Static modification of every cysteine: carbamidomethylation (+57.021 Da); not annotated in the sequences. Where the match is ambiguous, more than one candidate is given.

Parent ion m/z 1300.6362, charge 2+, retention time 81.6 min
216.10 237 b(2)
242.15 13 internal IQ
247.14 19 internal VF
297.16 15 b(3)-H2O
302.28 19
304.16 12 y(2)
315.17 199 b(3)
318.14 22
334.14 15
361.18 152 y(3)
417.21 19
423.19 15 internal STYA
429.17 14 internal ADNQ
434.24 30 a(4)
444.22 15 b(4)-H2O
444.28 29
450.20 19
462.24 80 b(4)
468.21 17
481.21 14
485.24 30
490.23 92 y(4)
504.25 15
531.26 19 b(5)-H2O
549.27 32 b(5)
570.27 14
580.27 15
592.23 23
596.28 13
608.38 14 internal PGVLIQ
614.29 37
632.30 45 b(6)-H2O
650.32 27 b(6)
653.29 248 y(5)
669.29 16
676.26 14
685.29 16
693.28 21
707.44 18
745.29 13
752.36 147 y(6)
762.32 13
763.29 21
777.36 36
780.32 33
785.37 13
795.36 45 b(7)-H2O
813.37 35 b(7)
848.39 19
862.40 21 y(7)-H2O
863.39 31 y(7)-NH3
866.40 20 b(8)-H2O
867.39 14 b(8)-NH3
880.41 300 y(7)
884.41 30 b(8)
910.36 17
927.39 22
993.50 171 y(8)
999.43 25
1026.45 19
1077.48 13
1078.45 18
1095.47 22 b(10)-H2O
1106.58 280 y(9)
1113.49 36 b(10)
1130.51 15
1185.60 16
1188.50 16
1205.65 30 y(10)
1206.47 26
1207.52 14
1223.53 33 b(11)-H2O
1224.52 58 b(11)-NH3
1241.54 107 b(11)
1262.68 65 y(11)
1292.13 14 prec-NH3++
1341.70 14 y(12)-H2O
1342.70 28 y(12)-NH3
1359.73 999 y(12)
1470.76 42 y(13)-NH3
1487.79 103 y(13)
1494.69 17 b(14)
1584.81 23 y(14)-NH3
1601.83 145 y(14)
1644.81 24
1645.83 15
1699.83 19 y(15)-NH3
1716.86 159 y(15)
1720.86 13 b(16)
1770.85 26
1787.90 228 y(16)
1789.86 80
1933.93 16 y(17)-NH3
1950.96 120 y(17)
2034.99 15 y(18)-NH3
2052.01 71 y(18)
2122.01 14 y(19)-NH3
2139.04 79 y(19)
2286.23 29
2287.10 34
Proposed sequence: SQVFSTYADNQPGVLIQVYEGER
Confidence: 0.99
Competing matches: n/a
Modifications: none | Molecular formula: C115H174N30O39 | Backbone bonds with an ion: 20 of 22 | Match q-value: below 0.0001 | Protein match: Molecular chaperones HSP70/HSC70, HSP70 superfamily (HSP, D7FZN2) | Neutral mass: 2599.258 Da | Order taken from the database: S1-Q2, E22-R23

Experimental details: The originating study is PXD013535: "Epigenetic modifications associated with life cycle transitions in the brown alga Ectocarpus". Species sampled: Ectocarpus siliculosus. Histones acid-extracted from isolated nuclei, TCA-precipitated, separated on 14% SDS-PAGE; bands excised and digested with trypsin/LysC (or chymotrypsin, ArgC, elastase); nanoLC-MS/MS on Q Exactive HF-X or TripleTOF 6600, Mascot search. Conditions of this sample: strain: Ec32; material: histones from isolated nuclei; extract: acid-extracted histones, SDS-PAGE gel band, protease digest. For digestion, trypsin was used. Instrument: Q Exactive HF-X, HCD.